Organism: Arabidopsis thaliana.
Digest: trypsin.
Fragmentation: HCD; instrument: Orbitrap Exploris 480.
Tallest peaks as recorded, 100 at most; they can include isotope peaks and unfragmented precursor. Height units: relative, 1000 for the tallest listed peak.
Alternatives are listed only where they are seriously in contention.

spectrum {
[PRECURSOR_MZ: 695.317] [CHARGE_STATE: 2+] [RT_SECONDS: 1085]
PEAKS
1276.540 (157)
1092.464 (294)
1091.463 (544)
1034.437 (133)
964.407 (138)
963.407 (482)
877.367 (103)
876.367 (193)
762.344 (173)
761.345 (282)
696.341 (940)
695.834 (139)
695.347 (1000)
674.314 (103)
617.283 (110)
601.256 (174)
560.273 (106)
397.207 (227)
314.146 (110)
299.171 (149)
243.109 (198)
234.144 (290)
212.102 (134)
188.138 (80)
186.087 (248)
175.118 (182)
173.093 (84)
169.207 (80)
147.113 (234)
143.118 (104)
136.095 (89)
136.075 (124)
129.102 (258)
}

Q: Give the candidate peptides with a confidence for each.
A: IGQGASDSGGYYSK
Confidence: confident, 99%
Competing matches: n/a

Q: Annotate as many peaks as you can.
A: 147.113 [y1], 234.144 [y2], 397.207 [y3], 560.273 [y4], 617.283 [y5], 674.314 [y6], 761.345 [y7], 876.367 [y8], 963.407 [y9], 1034.437 [y10], 1091.463 [y11], 1276.540 [y13], 299.171 [b3], 129.102 [y1-H2O], 601.256 [y12-H2O²⁺], 143.118 [a2], 186.087 [internal GQ], 243.109 [internal GQG], 314.146 [internal GQGA], 136.075 [immonium Y], 762.344 [y7 13C], 877.367 [y8 13C], 964.407 [y9 13C], 1092.464 [y11 13C]

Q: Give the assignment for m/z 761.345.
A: The identity of the m/z 761.345 peak is y7: the last 7 residues (SGGYYSK), charge 1+.

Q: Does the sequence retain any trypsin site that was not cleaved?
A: Missed cleavages: none.

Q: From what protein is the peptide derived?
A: Riboflavin biosynthesis protein PYRD, chloroplastic (PYRD, Q8GWP5), residues 236 to 249; it is shared, with other genes numbering 2.